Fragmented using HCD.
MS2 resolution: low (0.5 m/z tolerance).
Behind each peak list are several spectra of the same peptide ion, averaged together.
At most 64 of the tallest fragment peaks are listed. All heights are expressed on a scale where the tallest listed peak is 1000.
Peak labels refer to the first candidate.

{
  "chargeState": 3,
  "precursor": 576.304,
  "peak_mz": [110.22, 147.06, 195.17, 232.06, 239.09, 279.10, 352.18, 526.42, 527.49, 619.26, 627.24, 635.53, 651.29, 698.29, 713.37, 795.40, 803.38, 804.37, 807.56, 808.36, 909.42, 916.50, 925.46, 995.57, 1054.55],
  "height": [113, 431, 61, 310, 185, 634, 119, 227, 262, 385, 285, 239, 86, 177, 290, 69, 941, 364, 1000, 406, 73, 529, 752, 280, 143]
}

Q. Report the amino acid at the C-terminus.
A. Lysine [K].

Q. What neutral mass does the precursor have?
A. 1725.890 Da, the result of (m/z minus 1.00728) times 3.

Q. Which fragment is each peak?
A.
ion	m/z
y1	147.06
y6	619.26
y8	803.38
y9	916.50
y10^2+	527.49
y10^3+	352.18
y12^2+	635.53
y15^2+	807.56
b9	995.57
imm(H)	110.22
y8 isotope	804.37

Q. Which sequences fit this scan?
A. IAC(+57.02)LDTHIALAC(+57.02)AGLK
Confidence: secure

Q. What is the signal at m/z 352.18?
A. The peak at m/z 352.18 belongs to y10^3+, i.e. the last 10 residues (HIALACAGLK), charge 3+.